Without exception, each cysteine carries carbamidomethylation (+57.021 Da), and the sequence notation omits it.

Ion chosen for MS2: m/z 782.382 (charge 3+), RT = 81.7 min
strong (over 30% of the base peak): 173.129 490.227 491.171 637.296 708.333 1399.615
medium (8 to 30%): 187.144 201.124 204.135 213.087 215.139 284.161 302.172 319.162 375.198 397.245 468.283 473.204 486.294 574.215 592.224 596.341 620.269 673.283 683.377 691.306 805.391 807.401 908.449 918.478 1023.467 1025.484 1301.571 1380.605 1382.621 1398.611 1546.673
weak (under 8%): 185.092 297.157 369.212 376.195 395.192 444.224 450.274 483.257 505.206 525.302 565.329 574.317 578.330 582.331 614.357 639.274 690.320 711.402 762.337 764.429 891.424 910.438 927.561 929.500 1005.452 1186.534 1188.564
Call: TVTLAGASVFPDYDTVAFNGN[+0.9840]GK, probability 0.70; alternatively TVTLAGASVFPDYDTVAFN[+0.9840]GNGK, probability 0.30
Protein's organism: Sordaria macrospora; Measured neutral mass: 2344.124 Da
Peaks accounted for (top candidate): 708.333 -> y7; 637.296 -> y6; 173.129 -> a2; 490.227 -> y5; 807.401 -> y8; 201.124 -> b2; 213.087 -> int. PD; 1023.467 -> y10; 908.449 -> y9; 204.135 -> y2; 1398.611 -> y13; 691.306 -> y7-17; 284.161 -> b3-18; 302.172 -> b3; 683.377 -> b8-18; 397.245 -> b4-18; 468.283 -> b5-18; 596.341 -> b7-18; 187.144 -> int. TL-28; 215.139 -> int. TL; 1301.571 -> y12; 620.269 -> y6-17; 319.162 -> y3; 486.294 -> b5; 1380.605 -> y13-18; 592.224 -> int. PDYDT; 473.204 -> y5-17; 1186.534 -> y11; 614.357 -> b7; 185.092 -> int. PD-28; 891.424 -> y9-17; 525.302 -> b6-18

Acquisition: Sample source (organism): Sordaria macrospora. Sample details: strain: R19027 (wild type); genotype: wild type; genome: PRJNA391581; material: mycelium; time: 7 days; medium: BMM liquid medium; method: trypsin digestion, pH 8. Peptides were generated by digestion with trypsin.